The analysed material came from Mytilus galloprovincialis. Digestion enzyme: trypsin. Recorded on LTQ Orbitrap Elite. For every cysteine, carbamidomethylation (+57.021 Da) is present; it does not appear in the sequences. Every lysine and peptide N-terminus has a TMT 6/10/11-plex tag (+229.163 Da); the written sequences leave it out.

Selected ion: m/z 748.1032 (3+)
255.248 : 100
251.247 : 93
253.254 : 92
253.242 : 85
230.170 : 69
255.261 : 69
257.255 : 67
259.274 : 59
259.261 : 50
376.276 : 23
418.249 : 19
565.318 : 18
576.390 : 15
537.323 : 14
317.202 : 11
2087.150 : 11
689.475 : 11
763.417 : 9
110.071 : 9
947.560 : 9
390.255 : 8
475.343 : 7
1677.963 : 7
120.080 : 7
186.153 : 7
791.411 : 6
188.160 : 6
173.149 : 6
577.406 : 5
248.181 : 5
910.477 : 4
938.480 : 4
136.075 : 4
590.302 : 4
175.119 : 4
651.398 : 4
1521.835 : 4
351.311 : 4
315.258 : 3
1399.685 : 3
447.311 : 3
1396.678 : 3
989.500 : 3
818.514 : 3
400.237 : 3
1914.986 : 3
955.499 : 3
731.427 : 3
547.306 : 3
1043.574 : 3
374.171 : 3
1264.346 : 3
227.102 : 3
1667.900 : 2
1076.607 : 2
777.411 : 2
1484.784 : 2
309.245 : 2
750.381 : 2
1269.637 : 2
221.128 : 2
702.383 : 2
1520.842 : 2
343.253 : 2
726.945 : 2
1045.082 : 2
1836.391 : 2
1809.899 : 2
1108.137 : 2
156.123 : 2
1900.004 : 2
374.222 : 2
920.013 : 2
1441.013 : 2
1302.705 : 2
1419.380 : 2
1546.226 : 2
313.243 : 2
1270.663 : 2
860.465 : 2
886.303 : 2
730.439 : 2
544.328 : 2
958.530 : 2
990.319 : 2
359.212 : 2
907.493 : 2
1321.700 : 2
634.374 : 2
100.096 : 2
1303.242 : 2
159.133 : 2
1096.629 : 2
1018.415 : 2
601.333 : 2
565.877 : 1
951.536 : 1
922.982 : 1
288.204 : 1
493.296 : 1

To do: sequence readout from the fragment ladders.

Given a precursor m/z of 748.1032 and a charge of 3+, the neutral mass equals 2241.288 Da.

The y ladder begins at 19.018 (water plus a proton) and is read from the C-terminus:
y1 376.276: +357.258 = K(+229.16)
y2 475.343: +99.067 = V
y3 576.390: +101.047 = T
y4 689.475: +113.085 = L/I
y5 818.514: +129.039 = E
y6 947.560: +129.046 = E
From: last y ion; to: whole peptide (MH+); difference: 1294.74 = a gap, left open

We read the b series from the N-terminus, starting from a proton (1.007):
b1 317.202: +316.195 = S with the terminal +229.16
b2 418.249: +101.047 = T
b3 565.318: +147.069 = F
b5 791.411: +226.093 = possibly E + P
b6 938.480: +147.069 = F

Across the two ladders, b 938.480 to the complement of y 947.560: 357.26 = K(+229.16)

Partial sequence: STF[226.093 Da]FKEELTVK. Each L may be isoleucine.

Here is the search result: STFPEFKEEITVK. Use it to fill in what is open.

226.093 Da is PE, whose residues add up to 226.095.
Whole peptide: calculated 2241.287 Da, measured 2241.288.

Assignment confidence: near certain, 99%
Fragment annotation: whole tag at 230.170, y1+ at 376.276, b2+ at 418.249, b3+ at 565.318, y3+ at 576.390, a3+ at 537.323, b1+ at 317.202, y4+ at 689.475, a5+ at 763.417, y6+ at 947.560, a2+ at 390.255, y2+ at 475.343, immonium F at 120.080, b5+ at 791.411, b6+ at 938.480, y5+ at 818.514, b2-H2O+ at 400.237, b3-H2O+ at 547.306, b9++ at 777.411